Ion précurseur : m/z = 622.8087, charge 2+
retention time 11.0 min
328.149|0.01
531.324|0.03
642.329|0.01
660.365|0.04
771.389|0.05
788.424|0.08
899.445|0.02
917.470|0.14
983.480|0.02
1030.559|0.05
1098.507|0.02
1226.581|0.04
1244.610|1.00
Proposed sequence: [Formyl]-GEIEQERIDK
Certainty: tentative
Also possible: [Formyl]-GEIEQERLDK - tentative
Mass alone cannot separate the I and L versions.
Annotated peaks under the best match:
- 1244.610: parent
- 917.470: y7
- 788.424: y6
- 771.389: y6-NH3
- 1030.559: y8
- 660.365: y5
- 531.324: y4
- 1098.507: b9
- 983.480: b8
- 328.149: b3

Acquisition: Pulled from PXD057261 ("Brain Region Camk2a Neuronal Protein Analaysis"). Source organism: Mus musculus. The sample: extract: BONCAT-labelled protein enrichment (DBCO beads). Peptides were generated by digestion with trypsin. The instrument used was timsTOF Pro.